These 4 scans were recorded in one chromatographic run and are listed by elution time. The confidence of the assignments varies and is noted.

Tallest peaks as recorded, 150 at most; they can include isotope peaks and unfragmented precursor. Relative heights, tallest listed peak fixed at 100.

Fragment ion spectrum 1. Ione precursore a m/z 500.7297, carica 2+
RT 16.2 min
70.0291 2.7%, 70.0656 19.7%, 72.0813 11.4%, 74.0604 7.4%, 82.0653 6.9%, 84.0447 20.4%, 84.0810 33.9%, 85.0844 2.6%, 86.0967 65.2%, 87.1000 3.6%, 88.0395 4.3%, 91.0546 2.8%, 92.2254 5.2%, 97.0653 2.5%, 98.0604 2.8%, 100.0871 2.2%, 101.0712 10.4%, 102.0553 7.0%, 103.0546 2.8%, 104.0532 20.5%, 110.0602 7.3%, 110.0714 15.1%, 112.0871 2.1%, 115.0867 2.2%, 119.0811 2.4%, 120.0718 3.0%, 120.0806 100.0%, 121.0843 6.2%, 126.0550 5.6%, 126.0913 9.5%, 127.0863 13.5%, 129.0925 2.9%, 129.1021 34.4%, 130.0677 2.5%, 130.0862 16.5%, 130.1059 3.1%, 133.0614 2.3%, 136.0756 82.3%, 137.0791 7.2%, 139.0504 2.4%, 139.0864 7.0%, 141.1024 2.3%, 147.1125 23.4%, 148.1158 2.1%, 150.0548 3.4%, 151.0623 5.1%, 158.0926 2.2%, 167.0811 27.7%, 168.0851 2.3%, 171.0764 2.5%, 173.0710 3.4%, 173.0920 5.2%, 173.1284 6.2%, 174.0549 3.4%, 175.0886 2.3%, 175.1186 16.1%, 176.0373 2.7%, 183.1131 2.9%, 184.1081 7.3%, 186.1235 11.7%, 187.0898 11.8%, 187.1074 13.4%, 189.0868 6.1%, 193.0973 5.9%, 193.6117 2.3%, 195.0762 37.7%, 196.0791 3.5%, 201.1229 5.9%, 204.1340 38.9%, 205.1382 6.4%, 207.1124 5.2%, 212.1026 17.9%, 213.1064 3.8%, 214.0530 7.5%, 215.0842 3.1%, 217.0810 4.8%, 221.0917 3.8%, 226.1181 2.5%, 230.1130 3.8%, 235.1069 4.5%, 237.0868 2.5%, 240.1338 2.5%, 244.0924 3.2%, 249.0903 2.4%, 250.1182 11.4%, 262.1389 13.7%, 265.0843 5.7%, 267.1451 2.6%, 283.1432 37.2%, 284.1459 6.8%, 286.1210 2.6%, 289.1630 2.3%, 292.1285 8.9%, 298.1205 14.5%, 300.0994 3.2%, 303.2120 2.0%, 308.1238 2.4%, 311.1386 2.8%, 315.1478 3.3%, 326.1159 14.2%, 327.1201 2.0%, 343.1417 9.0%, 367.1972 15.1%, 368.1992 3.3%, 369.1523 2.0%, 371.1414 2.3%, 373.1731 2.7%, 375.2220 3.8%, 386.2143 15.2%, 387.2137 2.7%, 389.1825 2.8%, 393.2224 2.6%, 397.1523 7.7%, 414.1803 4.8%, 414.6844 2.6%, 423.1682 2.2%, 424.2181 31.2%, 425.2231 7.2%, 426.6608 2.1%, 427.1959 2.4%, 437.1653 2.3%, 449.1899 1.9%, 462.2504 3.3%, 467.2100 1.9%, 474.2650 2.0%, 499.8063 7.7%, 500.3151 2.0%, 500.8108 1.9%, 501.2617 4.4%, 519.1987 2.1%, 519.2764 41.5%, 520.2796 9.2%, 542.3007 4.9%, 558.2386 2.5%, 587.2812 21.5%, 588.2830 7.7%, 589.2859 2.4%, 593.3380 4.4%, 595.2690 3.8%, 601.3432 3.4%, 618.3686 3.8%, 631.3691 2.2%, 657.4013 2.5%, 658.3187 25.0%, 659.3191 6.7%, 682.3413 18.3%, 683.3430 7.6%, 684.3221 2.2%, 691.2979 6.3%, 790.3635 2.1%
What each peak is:
147.1125 → y1 +K
204.1340 → y2 +G
367.1972 → y3 +Y
424.2181 → y4 +G
587.2812 → y5 +Y
658.3187 → y6 +A
212.1026 → b2 +(+26.02)-QG
343.1417 → b3 +M
414.1803 → b4 +A
129.1021 → y1-H2O
130.0862 → y1-NH3
186.1235 → y2-H2O
187.1074 → y2-NH3
195.0762 → b2-NH3
326.1159 → b3-NH3
397.1523 → b4-NH3
127.0863 → a1
184.1081 → a2
315.1478 → a3
292.1285 → internal AYG
423.1682 → internal GMAY
84.0447 → immonium Q-NH3
84.0810 → immonium K-NH3
101.0712 → immonium Q
104.0532 → immonium M
136.0756 → immonium Y
85.0844 → immonium K-NH3 isotope
130.1059 → y1-H2O isotope
137.0791 → immonium Y isotope
148.1158 → y1 isotope
196.0791 → b2-NH3 isotope
205.1382 → y2 isotope
213.1064 → b2 isotope
327.1201 → b3-NH3 isotope
368.1992 → y3 isotope
425.2231 → y4 isotope
588.2830 → y5 isotope
589.2859 → y5 2nd isotope
659.3191 → y6 isotope
What it could be:
1. (+26.02)-QGMAYGYGK, probability 85%
Protein: Larval serum protein 1 alpha chain (Lsp1alpha, P11995); Measured neutral mass: 999.445 Da

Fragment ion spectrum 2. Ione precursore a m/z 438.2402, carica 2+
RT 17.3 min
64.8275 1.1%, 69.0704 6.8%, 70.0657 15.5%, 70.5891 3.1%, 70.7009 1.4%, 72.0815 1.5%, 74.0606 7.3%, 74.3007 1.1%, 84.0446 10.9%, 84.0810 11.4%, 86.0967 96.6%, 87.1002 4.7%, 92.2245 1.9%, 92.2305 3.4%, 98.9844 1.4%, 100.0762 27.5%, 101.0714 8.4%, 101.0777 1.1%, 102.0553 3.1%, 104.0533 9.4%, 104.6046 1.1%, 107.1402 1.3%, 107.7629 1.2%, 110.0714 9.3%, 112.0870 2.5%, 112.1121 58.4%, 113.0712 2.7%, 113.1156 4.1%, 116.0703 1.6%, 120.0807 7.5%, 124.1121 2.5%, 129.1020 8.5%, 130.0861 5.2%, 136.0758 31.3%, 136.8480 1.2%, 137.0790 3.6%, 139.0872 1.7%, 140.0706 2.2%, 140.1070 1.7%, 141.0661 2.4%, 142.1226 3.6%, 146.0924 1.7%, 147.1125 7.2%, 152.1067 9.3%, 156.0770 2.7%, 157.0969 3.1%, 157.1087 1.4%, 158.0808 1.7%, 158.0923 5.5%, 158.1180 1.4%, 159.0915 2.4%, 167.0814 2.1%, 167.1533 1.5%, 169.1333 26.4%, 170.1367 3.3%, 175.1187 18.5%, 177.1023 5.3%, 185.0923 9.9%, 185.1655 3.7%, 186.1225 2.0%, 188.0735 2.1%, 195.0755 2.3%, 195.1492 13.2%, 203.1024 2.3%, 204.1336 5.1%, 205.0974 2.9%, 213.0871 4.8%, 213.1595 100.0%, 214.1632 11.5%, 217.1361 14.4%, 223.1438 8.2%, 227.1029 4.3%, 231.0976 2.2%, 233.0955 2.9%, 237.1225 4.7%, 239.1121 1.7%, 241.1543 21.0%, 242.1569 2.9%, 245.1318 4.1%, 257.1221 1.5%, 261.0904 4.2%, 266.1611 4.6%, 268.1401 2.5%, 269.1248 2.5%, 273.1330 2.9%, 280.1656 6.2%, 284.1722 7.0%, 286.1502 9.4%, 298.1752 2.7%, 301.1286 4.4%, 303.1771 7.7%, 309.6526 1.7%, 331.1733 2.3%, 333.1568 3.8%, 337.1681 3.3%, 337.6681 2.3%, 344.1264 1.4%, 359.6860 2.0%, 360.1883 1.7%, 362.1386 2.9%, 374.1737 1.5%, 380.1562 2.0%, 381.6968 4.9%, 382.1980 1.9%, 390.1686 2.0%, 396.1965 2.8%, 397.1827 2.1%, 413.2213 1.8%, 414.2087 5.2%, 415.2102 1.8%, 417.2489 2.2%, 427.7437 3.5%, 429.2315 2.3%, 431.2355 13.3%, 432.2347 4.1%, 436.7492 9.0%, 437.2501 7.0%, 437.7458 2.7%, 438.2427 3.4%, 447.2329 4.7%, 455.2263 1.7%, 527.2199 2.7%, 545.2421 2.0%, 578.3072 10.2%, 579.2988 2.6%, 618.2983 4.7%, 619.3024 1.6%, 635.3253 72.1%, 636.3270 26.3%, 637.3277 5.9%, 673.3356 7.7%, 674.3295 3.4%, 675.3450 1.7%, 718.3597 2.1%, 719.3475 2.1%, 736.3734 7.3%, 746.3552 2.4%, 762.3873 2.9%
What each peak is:
175.1187 → y1 +R
303.1771 → y2 +Q
431.2355 → y3 +Q
578.3072 → y4 +F
635.3253 → y5 +G
736.3734 → y6 +T
140.1070 → b1 +(+26.02)-I
241.1543 → b2 +T
298.1752 → b3 +G
157.1087 → y1-H2O
158.0923 → y1-NH3
286.1502 → y2-NH3
414.2087 → y3-NH3
618.2983 → y5-NH3
309.6526 → y5-NH3(2+)
718.3597 → y6-H2O
719.3475 → y6-NH3
359.6860 → y6-H2O(2+)
223.1438 → b2-H2O
280.1656 → b3-H2O
112.1121 → a1
213.1595 → a2
429.2315 → precursor-H2O(2+)
438.2427 → precursor(2+)
177.1023 → internal GF-CO
205.0974 → internal GF
257.1221 → internal QQ
333.1568 → internal GFQ
74.0606 → immonium T
84.0446 → immonium Q-NH3
86.0967 → immonium L/I
101.0714 → immonium Q
112.0870 → immonium R-NH3
120.0807 → immonium F
87.1002 → immonium L/I isotope
113.1156 → a1 isotope
214.1632 → a2 isotope
242.1569 → b2 isotope
360.1883 → y6-H2O(2+) isotope
415.2102 → y3-NH3 isotope
432.2347 → y3 isotope
619.3024 → y5-NH3 isotope
636.3270 → y5 isotope
637.3277 → y5 2nd isotope
What it could be:
1. (+26.02)-ITGFQQR, probability 85%
Protein: Larval serum protein 1 alpha chain (Lsp1alpha, P11995); Measured neutral mass: 874.466 Da

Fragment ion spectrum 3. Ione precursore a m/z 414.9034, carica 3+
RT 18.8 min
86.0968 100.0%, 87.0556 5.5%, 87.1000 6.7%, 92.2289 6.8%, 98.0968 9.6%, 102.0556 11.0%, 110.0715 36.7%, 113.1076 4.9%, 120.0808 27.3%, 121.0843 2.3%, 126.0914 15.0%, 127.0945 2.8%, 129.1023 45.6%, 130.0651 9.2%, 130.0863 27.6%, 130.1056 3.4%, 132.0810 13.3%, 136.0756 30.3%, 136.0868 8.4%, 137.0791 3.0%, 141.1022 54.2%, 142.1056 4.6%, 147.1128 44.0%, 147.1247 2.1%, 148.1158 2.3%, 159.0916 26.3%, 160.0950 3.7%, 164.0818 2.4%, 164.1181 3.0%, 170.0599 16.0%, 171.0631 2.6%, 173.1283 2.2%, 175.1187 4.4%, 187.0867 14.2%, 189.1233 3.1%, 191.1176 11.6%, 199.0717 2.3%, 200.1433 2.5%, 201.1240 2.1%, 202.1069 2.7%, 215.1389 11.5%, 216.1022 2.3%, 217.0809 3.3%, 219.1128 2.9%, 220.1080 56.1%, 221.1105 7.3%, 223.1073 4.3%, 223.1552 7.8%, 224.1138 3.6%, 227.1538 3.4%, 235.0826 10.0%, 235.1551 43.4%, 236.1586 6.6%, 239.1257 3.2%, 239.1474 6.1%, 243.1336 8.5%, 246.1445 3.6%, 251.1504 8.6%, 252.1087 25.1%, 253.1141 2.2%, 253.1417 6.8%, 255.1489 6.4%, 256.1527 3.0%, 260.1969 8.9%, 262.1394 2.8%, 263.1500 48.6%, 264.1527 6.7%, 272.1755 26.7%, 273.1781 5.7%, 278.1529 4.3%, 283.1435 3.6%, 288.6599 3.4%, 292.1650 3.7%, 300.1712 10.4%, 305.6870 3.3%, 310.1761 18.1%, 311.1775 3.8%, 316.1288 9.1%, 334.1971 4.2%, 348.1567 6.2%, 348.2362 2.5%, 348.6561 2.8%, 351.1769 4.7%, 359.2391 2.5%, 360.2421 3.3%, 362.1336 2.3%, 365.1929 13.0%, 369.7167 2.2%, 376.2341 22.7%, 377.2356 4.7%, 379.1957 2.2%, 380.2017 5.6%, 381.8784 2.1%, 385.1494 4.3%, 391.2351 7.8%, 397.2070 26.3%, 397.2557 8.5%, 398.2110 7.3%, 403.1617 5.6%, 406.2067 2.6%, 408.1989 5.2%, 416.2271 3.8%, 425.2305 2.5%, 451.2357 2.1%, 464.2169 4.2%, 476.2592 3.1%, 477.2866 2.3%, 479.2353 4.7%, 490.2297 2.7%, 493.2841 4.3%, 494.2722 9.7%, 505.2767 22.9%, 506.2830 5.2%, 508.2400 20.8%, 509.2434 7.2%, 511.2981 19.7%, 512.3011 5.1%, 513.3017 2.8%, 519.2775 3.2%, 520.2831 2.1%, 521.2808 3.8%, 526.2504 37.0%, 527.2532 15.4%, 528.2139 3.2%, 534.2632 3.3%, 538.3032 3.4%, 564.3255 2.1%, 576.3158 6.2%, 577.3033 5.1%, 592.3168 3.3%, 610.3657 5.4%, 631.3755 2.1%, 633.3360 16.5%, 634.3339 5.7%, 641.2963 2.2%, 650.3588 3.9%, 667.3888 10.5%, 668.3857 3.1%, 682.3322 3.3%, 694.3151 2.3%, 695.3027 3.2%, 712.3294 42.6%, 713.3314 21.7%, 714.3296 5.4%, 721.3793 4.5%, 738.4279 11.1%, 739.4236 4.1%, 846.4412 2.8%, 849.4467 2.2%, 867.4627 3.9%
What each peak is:
147.1128 → y1 +K
260.1969 → y2 +I
397.2557 → y3 +H
511.2981 → y4 +N
610.3657 → y5 +V
305.6870 → y5(2+)
667.3888 → y6 +G
334.1971 → y6(2+)
738.4279 → y7 +A
369.7167 → y7(2+)
867.4627 → y8 +E
126.0914 → b1 +(+26.02)-V
263.1500 → b2 +H
132.0810 → b2(2+)
376.2341 → b3 +L
505.2767 → b4 +E
253.1417 → b4(2+)
576.3158 → b5 +A
288.6599 → b5(2+)
633.3360 → b6 +G
846.4412 → b8 +VN
129.1023 → y1-H2O
130.0863 → y1-NH3
493.2841 → y4-H2O
494.2722 → y4-NH3
650.3588 → y6-NH3
425.2305 → y8-H2O(2+)
98.0968 → a1
235.1551 → a2
348.2362 → a3
351.1769 → internal VNH
365.1929 → internal NHI
408.1989 → internal GVNH
86.0968 → immonium L/I
87.0556 → immonium N
102.0556 → immonium E
110.0715 → immonium H
87.1000 → immonium L/I isotope
127.0945 → b1 isotope
130.1056 → y1-H2O isotope
148.1158 → y1 isotope
236.1586 → a2 isotope
264.1527 → b2 isotope
377.2356 → b3 isotope
506.2830 → b4 isotope
512.3011 → y4 isotope
513.3017 → y4 2nd isotope
634.3339 → b6 isotope
What it could be:
1. (+26.02)-VHLEAGVNHIK, probability 90%
Protein: Larval serum protein 2 (Lsp2, Q24388); Measured neutral mass: 1241.688 Da

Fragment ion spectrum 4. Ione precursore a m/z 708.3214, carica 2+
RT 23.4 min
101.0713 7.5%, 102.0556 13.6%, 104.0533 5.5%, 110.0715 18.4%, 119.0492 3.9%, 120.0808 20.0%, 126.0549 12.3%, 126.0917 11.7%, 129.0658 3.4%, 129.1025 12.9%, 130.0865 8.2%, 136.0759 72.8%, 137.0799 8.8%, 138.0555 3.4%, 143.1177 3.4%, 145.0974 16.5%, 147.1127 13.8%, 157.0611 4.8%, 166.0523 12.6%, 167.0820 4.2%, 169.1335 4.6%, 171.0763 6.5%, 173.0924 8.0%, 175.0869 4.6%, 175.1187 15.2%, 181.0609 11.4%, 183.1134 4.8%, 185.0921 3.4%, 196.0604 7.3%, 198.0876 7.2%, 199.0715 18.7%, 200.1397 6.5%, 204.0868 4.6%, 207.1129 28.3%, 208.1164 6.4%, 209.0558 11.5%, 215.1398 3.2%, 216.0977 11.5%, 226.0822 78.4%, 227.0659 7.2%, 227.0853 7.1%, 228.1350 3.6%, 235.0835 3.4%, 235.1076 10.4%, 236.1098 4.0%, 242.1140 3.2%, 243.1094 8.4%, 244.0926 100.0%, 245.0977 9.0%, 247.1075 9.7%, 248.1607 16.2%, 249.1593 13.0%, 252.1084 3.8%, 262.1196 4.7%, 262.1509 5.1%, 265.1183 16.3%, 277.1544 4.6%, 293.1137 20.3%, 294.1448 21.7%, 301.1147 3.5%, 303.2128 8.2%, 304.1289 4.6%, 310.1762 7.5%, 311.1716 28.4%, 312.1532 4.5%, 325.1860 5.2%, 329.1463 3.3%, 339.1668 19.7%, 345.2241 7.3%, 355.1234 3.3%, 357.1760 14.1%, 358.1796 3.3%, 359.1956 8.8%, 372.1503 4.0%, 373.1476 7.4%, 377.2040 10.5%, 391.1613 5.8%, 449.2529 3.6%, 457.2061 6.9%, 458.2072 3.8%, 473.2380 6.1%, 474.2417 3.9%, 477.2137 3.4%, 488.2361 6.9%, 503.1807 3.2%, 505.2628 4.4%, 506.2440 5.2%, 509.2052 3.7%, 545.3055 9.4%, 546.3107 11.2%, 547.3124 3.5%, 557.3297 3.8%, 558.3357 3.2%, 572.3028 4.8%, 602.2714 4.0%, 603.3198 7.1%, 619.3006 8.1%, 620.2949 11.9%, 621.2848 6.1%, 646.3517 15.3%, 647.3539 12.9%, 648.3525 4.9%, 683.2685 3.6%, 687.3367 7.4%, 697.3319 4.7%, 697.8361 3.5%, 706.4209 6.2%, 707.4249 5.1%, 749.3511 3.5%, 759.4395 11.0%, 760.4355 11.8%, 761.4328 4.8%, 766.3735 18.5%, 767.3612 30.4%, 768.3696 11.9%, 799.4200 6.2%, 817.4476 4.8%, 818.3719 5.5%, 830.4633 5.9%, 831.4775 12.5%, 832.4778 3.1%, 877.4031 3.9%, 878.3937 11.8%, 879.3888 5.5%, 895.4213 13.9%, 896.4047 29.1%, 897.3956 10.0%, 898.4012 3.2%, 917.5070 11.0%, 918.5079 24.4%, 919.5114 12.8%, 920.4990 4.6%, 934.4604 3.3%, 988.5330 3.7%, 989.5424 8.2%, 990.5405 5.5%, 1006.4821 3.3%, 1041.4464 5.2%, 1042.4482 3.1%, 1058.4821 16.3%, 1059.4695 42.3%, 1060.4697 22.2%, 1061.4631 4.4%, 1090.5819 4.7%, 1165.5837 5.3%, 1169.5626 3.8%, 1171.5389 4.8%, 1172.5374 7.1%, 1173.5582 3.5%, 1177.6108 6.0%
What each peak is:
147.1127 → y1 +K
248.1607 → y2 +T
377.2040 → y3 +E
505.2628 → y4 +Q
620.2949 → y5 +N(+0.98)
767.3612 → y6 +F
896.4047 → y7 +E
1059.4695 → y8 +Y
1172.5374 → y9 +I
244.0926 → b2 +EN
357.1760 → b3 +I
129.1025 → y1-H2O
130.0865 → y1-NH3
359.1956 → y3-H2O
488.2361 → y4-NH3
602.2714 → y5-H2O
749.3511 → y6-H2O
878.3937 → y7-H2O
1041.4464 → y8-H2O
226.0822 → b2-H2O
227.0659 → b2-NH3
339.1668 → b3-H2O
102.0556 → a1
216.0977 → a2
200.1397 → internal NI-CO
228.1350 → internal NI
249.1593 → internal IY-CO
265.1183 → internal YE-CO
277.1544 → internal IY
293.1137 → internal YE
391.1613 → internal FN(+0.98)Q
101.0713 → immonium Q
120.0808 → immonium F
136.0759 → immonium Y
137.0799 → immonium Y isotope
227.0853 → b2-H2O isotope
245.0977 → b2 isotope
358.1796 → b3 isotope
768.3696 → y6 isotope
1042.4482 → y8-H2O isotope
1060.4697 → y8 isotope
What it could be:
1. ENIYEFN(+0.98)QETK, probability 75%
2. ENIYEFNQ(+0.98)ETK, probability 20%
Same sequence; the site is what is uncertain.
Protein: Larval serum protein 1 beta chain (Lsp1beta, P11996); Measured neutral mass: 1414.628 Da

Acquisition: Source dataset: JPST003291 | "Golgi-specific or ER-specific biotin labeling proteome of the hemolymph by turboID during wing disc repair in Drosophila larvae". The sample under study is from Drosophila melanogaster. Recorded for this sample: material: larval hemolymph; genotype: fat body Mgat2-V5-TurboID (Golgi-targeted); treatment: wing disc ablation. Cleavage enzyme: trypsin. For these measurements the instrument was Q Exactive and fragmentation was done by HCD.